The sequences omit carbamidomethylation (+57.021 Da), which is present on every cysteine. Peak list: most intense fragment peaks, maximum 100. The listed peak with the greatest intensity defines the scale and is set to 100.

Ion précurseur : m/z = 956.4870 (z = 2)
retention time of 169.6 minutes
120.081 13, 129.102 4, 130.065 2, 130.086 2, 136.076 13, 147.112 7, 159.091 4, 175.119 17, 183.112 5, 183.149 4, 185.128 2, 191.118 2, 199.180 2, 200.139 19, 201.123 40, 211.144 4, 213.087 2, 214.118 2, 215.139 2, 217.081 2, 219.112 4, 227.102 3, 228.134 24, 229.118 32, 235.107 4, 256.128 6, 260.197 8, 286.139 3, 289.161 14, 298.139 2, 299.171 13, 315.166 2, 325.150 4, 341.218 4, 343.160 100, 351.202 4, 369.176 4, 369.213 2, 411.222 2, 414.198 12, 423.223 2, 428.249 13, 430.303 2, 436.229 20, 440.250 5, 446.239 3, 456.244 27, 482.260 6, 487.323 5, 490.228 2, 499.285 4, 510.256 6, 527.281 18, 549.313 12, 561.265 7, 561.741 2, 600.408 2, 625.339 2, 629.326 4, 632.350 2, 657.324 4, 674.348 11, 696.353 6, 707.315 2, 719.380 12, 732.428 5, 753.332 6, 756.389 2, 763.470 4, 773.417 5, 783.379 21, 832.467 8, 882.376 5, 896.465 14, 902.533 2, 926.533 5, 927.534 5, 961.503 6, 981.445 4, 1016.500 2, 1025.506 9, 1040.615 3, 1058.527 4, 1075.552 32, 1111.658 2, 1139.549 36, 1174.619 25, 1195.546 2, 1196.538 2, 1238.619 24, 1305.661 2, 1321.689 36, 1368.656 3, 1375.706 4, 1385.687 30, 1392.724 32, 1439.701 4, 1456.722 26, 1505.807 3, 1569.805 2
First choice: DINIAFVNELSM[+15.9949]IFNR
Confidence: firm
Mods: oxidation on M12 | Bonds covered: 14 of 15 | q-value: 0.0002 | Neutral mass: 1910.959 Da
Explained peaks:
b3 343.160
a2 201.123
y9 1139.549
y11-64 1321.689
y9-64 1075.552
b2 229.118
y12-64 1392.724
y11 1385.687
b4 456.244
y12 1456.722
y10-64 1174.619
internal IN 228.134
y10 1238.619
y6 783.379
y3 436.229
internal IN-28 200.139
b5 527.281
y1 175.119
y7 896.465
y2 289.161
internal NIA 299.171
imm(F) 120.081
a4 428.249
y6-64 719.380
y4 549.313
b6 674.348
y8 1025.506
y7-64 832.467
b5-17 510.256
y5 696.353
y8-64 961.503
b7 773.417
internal INI 341.218
internal AF 219.112
b6-17 657.324
a5 499.285
b3-18 325.150
y12-17 1439.701
y11-17 1368.656
internal NIAF 446.239
y13-64 1505.807
internal FVNE 490.228
y5-64 632.350
internal IA 185.128
b7-17 756.389
internal VN 214.118
b9 1016.500
y13 1569.805
internal AF-28 191.118
a3 315.166

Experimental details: Experimental condition: organism: microbial mat metagenome (Epsilon- and Gammaproteobacteria); material: filamentous microbial biofilm; setting: shallow-water marine gas vent, about 3 m depth; extract: total protein, Laemmli buffer and urea, in-gel trypsin digest; method: label-free nanoLC-MS/MS, C18, Q Exactive HF, data-dependent acquisition. The peptides result from digestion with trypsin.